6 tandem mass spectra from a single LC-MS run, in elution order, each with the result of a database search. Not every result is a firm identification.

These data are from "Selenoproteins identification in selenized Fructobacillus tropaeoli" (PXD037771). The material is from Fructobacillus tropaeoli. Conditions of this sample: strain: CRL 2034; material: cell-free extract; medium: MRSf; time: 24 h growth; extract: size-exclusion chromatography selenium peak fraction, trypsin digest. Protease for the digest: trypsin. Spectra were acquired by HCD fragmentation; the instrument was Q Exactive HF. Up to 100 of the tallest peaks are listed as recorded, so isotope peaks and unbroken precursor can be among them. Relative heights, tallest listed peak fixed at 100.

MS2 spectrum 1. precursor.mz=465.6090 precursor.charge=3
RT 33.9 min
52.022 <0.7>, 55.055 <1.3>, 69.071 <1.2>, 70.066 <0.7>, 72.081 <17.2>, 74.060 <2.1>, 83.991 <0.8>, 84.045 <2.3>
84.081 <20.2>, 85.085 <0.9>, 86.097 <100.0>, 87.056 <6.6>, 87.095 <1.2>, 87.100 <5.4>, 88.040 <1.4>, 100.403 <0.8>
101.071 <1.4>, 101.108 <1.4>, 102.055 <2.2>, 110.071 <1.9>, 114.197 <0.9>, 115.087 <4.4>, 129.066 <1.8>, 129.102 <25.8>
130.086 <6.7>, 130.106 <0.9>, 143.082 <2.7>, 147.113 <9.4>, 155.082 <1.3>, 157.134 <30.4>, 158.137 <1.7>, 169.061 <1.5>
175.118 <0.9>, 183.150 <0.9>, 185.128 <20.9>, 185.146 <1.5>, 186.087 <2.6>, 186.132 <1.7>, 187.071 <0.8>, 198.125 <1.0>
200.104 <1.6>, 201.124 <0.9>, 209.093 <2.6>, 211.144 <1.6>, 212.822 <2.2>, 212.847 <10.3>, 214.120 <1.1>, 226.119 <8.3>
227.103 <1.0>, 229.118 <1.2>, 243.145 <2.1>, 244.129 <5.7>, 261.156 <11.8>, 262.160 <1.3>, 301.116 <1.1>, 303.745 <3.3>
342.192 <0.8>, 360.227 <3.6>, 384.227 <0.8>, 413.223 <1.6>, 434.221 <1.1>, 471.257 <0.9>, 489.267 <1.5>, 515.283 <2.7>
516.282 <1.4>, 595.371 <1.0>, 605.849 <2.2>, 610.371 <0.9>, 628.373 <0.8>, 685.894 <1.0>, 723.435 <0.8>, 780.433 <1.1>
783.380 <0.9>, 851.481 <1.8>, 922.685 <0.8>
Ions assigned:
86.10  L/I immonium
157.13  a2
129.10  y1-H2O
185.13  b2
84.08  K-NH3 immonium
72.08  V immonium
261.16  y2
147.11  y1
130.09  y1-NH3
87.06  N immonium
244.13  y2-NH3
87.10  L/I immonium M+1
115.09  int(AA-CO)
360.23  y3
143.08  int(AA)
186.09  int(GAG)
84.05  E-H2O immonium
605.85  y12^2+
102.06  E immonium
74.06  y1^2+
243.15  y2-H2O
129.07  int(AG)
186.13  b2 M+1
158.14  a2 M+1
200.10  int(AAG)
211.14  int(PI)
489.27  y4
101.11  K immonium
101.07  int(AG-CO)
262.16  y2 M+1
229.12  int(VE)
214.12  int(VN)
183.15  int(PI-CO)
85.09  K-NH3 immonium M+1
130.11  y1-H2O M+1
471.26  y4-H2O
201.12  int(VE-CO)
384.23  b5
70.07  P immonium
Shortlist:
- LAAGAGRPIVEVNK 90%
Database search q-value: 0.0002
Taxon: Fructobacillus tropaeoli

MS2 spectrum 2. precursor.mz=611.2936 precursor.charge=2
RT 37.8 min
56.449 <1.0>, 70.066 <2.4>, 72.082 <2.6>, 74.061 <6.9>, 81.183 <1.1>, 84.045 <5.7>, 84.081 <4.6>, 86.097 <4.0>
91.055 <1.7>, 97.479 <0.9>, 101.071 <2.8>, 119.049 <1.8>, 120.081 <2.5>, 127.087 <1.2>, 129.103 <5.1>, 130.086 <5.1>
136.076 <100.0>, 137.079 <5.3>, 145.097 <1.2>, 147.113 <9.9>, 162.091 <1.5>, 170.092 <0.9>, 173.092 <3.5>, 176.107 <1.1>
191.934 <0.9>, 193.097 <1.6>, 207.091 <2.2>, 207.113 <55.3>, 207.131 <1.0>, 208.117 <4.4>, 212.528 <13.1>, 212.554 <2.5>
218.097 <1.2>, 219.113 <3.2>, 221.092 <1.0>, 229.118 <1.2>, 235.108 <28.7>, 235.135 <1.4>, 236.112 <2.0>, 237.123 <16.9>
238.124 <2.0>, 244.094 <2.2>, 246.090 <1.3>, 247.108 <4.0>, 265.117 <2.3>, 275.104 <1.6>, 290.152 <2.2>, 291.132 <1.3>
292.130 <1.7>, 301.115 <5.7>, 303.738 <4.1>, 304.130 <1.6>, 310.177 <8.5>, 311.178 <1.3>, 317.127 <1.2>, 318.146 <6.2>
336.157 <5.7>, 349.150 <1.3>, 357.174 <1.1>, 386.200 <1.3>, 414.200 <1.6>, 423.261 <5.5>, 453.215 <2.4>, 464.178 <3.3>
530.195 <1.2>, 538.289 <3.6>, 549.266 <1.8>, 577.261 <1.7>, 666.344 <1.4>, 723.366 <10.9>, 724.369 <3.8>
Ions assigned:
136.08  Y immonium
207.11  a2
235.11  b2
237.12  int(TY-CO)
723.37  y6
147.11  y1
310.18  y2
74.06  T immonium
318.15  b3-H2O
84.05  Q-NH3 immonium
301.12  int(GQD)
336.16  b3
423.26  y3
137.08  Y immonium M+1
130.09  y1-NH3
129.10  y1-H2O
84.08  K-NH3 immonium
208.12  a2 M+1
86.10  L/I immonium
247.11  int(TY-H2O)
724.37  y6 M+1
538.29  y4
173.09  int(AT)
464.18  int(YGQD)
101.07  Q immonium
265.12  int(TY)
244.09  int(QD)
236.11  b2 M+1
193.10  int(YG-CO)
414.20  int(GQDL)
666.34  y5
349.15  int(YGQ)
311.18  y2 M+1
229.12  int(DL)
145.10  int(AT-CO)
221.09  int(YG)
Shortlist:
- YATYGQDLYK 99%
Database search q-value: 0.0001
Taxon: Fructobacillus tropaeoli

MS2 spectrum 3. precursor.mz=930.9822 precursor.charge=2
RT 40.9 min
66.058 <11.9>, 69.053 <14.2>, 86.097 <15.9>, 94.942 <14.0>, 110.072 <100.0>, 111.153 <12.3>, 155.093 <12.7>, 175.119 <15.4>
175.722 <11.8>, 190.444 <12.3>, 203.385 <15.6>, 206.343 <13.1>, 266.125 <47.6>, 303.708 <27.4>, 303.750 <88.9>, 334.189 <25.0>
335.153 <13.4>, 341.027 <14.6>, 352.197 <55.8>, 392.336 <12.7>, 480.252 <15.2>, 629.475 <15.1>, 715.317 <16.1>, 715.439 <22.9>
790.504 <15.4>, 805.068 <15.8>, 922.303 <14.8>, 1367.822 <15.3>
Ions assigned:
110.07  H immonium
352.20  b3
334.19  b3-H2O
86.10  L/I immonium
175.12  y1
480.25  b4
Shortlist:
- LTHQSTNSAALFQSVTR 60%

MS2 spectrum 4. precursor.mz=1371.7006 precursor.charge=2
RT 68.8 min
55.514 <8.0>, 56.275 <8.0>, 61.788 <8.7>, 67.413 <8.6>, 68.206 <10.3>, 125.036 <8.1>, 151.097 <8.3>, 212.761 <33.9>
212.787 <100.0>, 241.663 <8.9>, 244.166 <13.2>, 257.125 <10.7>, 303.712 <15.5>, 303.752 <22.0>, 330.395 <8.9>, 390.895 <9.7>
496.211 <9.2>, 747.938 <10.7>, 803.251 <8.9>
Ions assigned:
244.17  y2
257.13  b3
496.21  b5-NH3
Shortlist:
- AANQQIEAMQAQLAALQAGELFNSPK 60%

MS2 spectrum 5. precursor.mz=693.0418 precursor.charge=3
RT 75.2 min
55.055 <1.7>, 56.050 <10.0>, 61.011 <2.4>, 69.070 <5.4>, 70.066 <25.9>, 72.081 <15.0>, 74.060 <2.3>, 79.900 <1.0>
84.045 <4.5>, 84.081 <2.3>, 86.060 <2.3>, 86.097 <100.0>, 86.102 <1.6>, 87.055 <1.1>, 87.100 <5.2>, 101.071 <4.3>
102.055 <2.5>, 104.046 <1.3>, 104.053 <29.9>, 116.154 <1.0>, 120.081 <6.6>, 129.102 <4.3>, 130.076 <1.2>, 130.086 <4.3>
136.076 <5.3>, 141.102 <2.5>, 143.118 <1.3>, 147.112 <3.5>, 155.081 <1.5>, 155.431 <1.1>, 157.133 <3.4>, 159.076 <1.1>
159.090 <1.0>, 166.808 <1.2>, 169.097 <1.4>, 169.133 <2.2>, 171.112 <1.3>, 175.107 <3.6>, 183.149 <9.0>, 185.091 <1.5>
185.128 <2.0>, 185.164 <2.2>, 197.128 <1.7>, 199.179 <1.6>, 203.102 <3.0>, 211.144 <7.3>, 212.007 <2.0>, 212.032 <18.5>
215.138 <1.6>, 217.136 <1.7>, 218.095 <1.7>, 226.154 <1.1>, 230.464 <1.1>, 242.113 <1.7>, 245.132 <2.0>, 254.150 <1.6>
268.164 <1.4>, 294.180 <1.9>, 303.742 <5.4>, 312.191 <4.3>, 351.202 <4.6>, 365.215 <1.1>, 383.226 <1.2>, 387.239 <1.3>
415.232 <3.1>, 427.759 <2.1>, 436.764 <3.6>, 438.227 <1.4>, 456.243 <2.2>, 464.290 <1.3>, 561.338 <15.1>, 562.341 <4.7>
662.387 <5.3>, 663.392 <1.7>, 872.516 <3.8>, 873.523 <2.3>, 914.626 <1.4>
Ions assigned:
86.10  L/I immonium
104.05  M immonium
70.07  P immonium
561.34  y5
72.08  V immonium
183.15  int(PL-CO)
211.14  int(PL)
120.08  F immonium
662.39  y6
87.10  L/I immonium M+1
562.34  y5 M+1
351.20  y3
84.05  E-H2O immonium
312.19  int(PLT)
130.09  y1-NH3
129.10  y1-H2O
872.52  y8
175.11  a2
436.76  y8^2+
147.11  y1
157.13  int(IA-CO)
415.23  int(PIGF)
203.10  b2
141.10  int(AP-CO)
102.06  E immonium
84.08  K-NH3 immonium
74.06  y1^2+
873.52  y8 M+1
456.24  b5
169.13  int(PV-CO)
427.76  y8-H2O^2+
245.13  int(MI)
185.13  int(IA)
294.18  y2
197.13  int(PV)
242.11  b3-H2O
663.39  y6 M+1
217.14  int(MI-CO)
215.14  int(LT)
254.15  int(GPV)
185.09  b2-H2O
155.08  int(GP)
169.10  int(AP)
438.23  b5-H2O
268.16  int(PIG)
143.12  int(IG-CO)
171.11  int(IG)
464.29  y4
383.23  int(APLT)
159.08  int(TG)
Shortlist:
- TTGPVSFEAMIAPLTPIGFK 90%
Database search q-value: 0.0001
Taxon: Fructobacillus tropaeoli

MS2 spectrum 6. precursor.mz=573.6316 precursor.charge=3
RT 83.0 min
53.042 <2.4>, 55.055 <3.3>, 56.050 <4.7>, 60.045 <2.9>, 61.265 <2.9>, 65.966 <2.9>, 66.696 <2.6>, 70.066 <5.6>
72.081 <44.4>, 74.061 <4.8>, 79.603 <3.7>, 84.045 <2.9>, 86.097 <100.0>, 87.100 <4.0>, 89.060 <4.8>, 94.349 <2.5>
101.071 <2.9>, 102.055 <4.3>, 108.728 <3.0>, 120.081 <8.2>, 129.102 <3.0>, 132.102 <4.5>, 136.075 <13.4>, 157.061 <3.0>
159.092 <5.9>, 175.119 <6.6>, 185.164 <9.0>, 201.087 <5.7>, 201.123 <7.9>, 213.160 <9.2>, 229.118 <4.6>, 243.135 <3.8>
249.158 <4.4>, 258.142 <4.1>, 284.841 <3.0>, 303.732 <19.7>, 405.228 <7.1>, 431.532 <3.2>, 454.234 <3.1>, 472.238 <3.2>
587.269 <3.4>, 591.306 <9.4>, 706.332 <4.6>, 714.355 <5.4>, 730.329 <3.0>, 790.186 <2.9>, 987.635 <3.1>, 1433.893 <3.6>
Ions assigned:
86.10  L/I immonium
72.08  V immonium
591.31  y4
213.16  int(LV)
185.16  int(LV-CO)
201.12  int(TV)
405.23  y3
175.12  y1
159.09  W immonium
74.06  T immonium
229.12  int(DL)
706.33  y5
258.14  b3
87.10  L/I immonium M+1
472.24  b5
454.23  b5-H2O
60.05  a1
Shortlist:
- SGLVDLDTVLDWMVR 90%
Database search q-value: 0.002
Taxon: Fructobacillus tropaeoli